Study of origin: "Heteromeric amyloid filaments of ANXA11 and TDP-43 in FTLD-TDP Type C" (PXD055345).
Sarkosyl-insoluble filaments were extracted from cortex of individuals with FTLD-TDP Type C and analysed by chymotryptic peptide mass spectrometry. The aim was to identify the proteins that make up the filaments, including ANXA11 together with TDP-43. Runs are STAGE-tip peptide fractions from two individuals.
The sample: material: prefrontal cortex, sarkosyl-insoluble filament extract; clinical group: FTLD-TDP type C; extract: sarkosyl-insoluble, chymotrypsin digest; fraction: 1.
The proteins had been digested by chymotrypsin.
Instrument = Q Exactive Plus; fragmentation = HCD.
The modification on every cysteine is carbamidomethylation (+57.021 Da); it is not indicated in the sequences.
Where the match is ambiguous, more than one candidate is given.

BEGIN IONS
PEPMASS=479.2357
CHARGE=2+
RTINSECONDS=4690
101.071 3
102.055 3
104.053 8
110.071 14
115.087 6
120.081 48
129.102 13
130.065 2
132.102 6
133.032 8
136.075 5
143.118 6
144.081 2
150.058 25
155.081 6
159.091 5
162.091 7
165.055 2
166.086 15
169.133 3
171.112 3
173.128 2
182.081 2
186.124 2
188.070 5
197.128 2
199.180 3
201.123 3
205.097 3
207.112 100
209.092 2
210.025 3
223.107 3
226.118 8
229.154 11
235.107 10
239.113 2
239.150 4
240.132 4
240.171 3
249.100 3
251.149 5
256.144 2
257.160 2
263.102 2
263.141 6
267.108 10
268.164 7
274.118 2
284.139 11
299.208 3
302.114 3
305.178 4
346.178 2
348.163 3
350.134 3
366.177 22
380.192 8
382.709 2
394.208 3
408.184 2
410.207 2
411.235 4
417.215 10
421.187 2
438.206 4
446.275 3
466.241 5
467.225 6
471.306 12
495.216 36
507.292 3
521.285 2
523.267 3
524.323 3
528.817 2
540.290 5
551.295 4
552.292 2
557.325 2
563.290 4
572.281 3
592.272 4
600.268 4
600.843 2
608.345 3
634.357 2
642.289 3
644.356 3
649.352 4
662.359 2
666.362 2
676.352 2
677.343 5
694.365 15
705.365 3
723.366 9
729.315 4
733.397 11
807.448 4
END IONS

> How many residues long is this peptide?
Length: 8 residues.

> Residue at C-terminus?
Leucine or isoleucine, i.e. L/I.

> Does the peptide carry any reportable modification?
No.

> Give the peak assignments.
a2 207.112
immonium F 120.081
DLHE internal 495.216
DLH internal 366.177
immonium H 110.071
y2 229.154
b2 235.107
y6 723.366
LHE internal 380.192
y1 132.102
b6 729.315
b3 350.134
immonium E 102.055
y5 608.345

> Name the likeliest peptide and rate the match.
SFDLHEPL
Conf.: highly likely